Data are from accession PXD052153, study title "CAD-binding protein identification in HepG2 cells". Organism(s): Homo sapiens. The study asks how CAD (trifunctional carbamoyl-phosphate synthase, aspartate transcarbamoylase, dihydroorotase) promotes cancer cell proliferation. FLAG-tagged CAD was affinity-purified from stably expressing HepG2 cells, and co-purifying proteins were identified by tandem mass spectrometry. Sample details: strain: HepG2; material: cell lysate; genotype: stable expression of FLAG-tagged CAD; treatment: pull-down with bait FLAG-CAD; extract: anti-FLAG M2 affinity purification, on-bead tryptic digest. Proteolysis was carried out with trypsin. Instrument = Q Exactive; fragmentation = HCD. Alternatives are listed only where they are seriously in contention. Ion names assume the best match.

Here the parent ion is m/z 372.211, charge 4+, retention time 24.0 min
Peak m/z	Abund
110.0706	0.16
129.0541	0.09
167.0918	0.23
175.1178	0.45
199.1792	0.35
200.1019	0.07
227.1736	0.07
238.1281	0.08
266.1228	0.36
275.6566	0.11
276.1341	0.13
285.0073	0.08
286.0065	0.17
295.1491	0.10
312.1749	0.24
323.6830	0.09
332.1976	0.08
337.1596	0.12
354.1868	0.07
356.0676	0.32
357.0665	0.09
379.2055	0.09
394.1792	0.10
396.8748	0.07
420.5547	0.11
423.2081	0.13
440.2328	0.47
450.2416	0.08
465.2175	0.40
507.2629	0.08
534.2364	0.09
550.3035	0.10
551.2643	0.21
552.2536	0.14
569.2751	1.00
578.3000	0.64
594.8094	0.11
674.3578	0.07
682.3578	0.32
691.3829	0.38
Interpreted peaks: {"175.1178": "y1", "312.1749": "y2", "440.2328": "y3", "569.2751": "y4", "682.3578": "y5", "594.8094": "y9(2+)", "396.8748": "y9(3+)", "420.5547": "y10(3+)", "227.1736": "b2", "691.3829": "b6", "295.1491": "y2-17", "423.2081": "y3-17", "551.2643": "y4-18", "552.2536": "y4-17", "276.1341": "y4-18(2+)", "674.3578": "b6-17", "199.1792": "a2", "200.1019": "int AQ", "238.1281": "int AH(cam)-28", "266.1228": "int AH(cam)", "337.1596": "int AH(cam)A", "379.2055": "int IAH(cam)", "394.1792": "int H(cam)AQ", "450.2416": "int IAH(cam)A", "465.2175": "int AH(cam)AQ", "507.2629": "int H(cam)AQL", "110.0706": "imm H"}
Putative peptide: IIAH(cam)AQLLEQHR (65%); alternatively (cam)-IIAHAQLLEQHR (5%)
These differ only in where the modification sits.
Observed mass: 1484.815 Da